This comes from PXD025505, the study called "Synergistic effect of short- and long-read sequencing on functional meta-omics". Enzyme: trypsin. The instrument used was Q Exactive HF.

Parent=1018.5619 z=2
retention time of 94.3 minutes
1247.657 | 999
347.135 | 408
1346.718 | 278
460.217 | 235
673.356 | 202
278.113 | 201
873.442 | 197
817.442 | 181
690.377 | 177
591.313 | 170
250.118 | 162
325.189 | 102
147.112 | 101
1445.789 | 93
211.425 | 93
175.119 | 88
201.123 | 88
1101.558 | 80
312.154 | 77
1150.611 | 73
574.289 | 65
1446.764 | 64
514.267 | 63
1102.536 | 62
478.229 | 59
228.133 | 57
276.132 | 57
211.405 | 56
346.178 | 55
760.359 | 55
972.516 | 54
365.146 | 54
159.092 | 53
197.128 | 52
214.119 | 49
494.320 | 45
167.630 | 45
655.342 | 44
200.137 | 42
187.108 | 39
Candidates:
1. NYSLLVVPGYIGSNAILDK 0.80
2. NYSLLVVPGYLGSNAILDK 0.15
Observed mass: 2035.109 Da
Explained peaks for the leading candidate:
  147.11 y1
  197.13 internal-VP
  201.12 internal-SL
  250.12 a2
  278.11 b2
  347.14 b3-18
  365.15 b3
  460.22 b4-18
  478.23 b4
  574.29 b5-17
  591.31 b5
  673.36 b6-17
  690.38 b6
  817.44 y8
  1150.61 y11
  1247.66 y12
  1346.72 y13
  1445.79 y14